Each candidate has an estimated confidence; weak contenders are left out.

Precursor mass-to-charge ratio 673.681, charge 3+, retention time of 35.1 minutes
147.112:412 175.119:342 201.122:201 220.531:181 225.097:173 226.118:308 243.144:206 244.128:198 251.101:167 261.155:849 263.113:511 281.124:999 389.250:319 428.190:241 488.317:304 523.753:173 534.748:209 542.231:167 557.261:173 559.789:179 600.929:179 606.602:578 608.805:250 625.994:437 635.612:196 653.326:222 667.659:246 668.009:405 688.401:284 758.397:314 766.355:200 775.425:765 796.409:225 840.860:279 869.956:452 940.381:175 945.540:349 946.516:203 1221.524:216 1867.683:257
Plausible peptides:
1. [Acetyl]-THFNKGPSYGLSAEVKNK [99%]
Mods: acetylation on the N-terminus; Formula: C90H139N25O28; Calculated mass: 2018.0221 Da; Intensity explained: 63%; Bonds covered: 11 of 17; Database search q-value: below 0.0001; Source protein: Calponin-3 (CNN3, Q15417); Observed mass: 2018.021 Da; Order not shown by the fragments: K5-Y9, G10-L11, A13-E14
Identified fragments: 281.124 b2, 261.155 y2, 775.425 y7, 263.113 b2-H2O, 869.956 y16^2, 625.994 y17^3, 147.112 y1, 668.009 prec-NH3^3, 945.540 y9, 389.250 y3, 758.397 y7-NH3, 488.317 y4, 688.401 y6, 428.190 b3, 243.144 y2-H2O, 201.122 int(LS), 766.355 b14^2, 244.128 y2-NH3, 557.261 b10-H2O^2, 542.231 b4, 251.101 int(SY)

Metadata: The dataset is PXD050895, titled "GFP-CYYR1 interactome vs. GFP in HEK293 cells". Organism: Homo sapiens. Sample details: strain: HEK293; material: cell lysate; extract: GFP-Trap affinity pull-down. The protease used was trypsin. Measured on Q Exactive HF-X (HCD).